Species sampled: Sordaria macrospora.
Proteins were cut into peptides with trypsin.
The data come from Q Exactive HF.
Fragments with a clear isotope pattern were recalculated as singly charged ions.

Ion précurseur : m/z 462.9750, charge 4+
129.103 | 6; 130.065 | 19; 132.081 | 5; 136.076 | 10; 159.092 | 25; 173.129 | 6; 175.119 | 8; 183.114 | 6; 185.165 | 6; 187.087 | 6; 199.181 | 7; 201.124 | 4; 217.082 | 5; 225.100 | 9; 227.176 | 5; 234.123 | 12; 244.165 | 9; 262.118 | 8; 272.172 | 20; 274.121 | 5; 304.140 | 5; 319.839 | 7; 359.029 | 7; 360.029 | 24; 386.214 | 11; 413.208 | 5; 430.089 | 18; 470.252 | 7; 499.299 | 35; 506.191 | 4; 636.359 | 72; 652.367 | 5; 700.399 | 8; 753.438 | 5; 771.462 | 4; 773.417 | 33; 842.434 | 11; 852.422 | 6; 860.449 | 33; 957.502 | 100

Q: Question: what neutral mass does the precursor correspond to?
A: The m/z less the proton mass (1.00728), all multiplied by 4, is 1847.871 Da.

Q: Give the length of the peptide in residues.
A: 15 residues in total.

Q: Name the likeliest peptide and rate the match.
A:
* NFDESWIPSHHLNRP, 99%

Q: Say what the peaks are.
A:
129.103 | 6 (none); 130.065 | 19 (none); 132.081 | 5 (none); 136.076 | 10 (none); 159.092 | 25 (imm W); 173.129 | 6 (none); 175.119 | 8 (none); 183.114 | 6 (none); 185.165 | 6 (none); 187.087 | 6 (none); 199.181 | 7 (none); 201.124 | 4 (none); 217.082 | 5 (int. ES); 225.100 | 9 (int. SH); 227.176 | 5 (none); 234.123 | 12 (a2); 244.165 | 9 (none); 262.118 | 8 (b2); 272.172 | 20 (y2); 274.121 | 5 (int. SW); 304.140 | 5 (none); 319.839 | 7 (y8³⁺); 359.029 | 7 (none); 360.029 | 24 (none); 386.214 | 11 (y3); 413.208 | 5 (none); 430.089 | 18 (none); 470.252 | 7 (y8-H2O²⁺); 499.299 | 35 (y4); 506.191 | 4 (b4); 636.359 | 72 (y5); 652.367 | 5 (none); 700.399 | 8 (none); 753.438 | 5 (none); 771.462 | 4 (none); 773.417 | 33 (y6); 842.434 | 11 (y7-H2O); 852.422 | 6 (none); 860.449 | 33 (y7); 957.502 | 100 (y8)